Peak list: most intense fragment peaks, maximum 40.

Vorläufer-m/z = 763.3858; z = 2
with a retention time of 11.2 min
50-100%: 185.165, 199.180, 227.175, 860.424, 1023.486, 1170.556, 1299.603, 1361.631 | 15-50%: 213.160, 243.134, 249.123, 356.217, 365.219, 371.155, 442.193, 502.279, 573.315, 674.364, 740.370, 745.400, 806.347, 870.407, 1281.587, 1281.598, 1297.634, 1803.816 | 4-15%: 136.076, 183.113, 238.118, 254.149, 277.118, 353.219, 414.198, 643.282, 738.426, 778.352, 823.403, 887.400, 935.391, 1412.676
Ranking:
  LLEFYDATAHFAK (almost certain)
Modified residues: none
Elemental formula: C73H104N16O20
Calculated mass: 1524.7613 Da
Error: -2.8 ppm
Residues whose order the peaks leave open: F11-K13
Fragment annotation: 136.076 is imm(Y) | 199.180 is a2+ | 227.175 is b2+ | 243.134 is LE internal | 249.123 is EF-CO internal | 277.118 is EF internal | 356.217 is b3+ | 365.219 is y3+ | 502.279 is y4+ | 573.315 is y5+ | 674.364 is y6+ | 745.400 is y7+ | 860.424 is y8+ | 1023.486 is y9+ | 1170.556 is y10+ | 1281.587 is y11-H2O+ | 1299.603 is y11+ | 1412.676 is y12+

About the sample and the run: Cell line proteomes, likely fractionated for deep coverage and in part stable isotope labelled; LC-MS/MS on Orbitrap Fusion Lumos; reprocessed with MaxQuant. Proteins were cut into peptides with trypsin. Instrument: Orbitrap Fusion Lumos.